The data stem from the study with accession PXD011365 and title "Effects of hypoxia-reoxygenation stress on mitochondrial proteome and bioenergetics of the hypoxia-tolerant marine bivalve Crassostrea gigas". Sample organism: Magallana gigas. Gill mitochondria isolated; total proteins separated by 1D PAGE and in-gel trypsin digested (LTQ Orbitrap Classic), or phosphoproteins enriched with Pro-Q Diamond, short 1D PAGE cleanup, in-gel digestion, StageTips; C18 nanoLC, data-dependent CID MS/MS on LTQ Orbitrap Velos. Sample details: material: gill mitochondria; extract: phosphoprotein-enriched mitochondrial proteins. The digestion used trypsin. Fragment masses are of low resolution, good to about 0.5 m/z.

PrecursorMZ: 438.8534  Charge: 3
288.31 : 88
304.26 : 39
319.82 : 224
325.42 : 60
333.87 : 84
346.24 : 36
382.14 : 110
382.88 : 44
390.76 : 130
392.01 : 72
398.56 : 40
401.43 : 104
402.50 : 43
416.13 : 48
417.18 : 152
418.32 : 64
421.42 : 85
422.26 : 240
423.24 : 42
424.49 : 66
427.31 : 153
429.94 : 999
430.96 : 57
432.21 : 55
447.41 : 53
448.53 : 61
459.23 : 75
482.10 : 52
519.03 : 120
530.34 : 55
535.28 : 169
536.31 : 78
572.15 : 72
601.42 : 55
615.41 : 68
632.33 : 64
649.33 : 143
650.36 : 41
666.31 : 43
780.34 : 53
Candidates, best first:
- DKC[Carbamidomethyl]DFNIC[Carbamidomethyl]DK, 85%
- M[Oxidation]ASNDMNKEMK, 10%
More than one peptide fits the precursor and some of the fragments.
Mods: carbamidomethylation on C3 and carbamidomethylation on C8 | Molecular formula: C53H83N15O20S2 | Measured neutral mass: 1313.538 Da
Assigned peaks for the leading candidate: 333.87: b5++, 382.14: b6-NH3++ or b6-H2O++, 390.76: b6++, 422.26: y3+, 423.24: y3+ iso1, 519.03: b4+ or b8-NH3++, 535.28: y4+, 649.33: y5+, 650.36: y5+ iso1, 666.31: b5+, 780.34: b6+